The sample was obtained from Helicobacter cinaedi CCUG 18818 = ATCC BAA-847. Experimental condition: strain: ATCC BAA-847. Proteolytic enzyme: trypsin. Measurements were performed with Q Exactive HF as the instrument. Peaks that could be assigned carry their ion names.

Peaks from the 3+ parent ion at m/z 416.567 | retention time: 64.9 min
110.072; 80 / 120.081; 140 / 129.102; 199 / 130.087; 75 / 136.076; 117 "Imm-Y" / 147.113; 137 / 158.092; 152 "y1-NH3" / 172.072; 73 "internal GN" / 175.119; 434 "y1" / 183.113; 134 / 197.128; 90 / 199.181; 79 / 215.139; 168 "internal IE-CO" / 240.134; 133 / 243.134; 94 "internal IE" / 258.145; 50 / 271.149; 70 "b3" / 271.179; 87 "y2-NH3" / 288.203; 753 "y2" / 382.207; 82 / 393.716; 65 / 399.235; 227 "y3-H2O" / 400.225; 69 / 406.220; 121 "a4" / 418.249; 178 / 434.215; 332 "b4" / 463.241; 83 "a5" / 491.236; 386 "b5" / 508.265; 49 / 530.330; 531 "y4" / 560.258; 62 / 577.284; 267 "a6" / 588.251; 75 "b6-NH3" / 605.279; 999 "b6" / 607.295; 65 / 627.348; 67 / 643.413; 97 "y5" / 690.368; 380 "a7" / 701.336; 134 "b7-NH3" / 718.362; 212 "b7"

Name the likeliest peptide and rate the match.
RGGYGNLIEIR, very high, 99%

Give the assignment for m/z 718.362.
m/z 718.362 is labelled b7, which refers to the first 7 residues (RGGYGNL), charge 1+.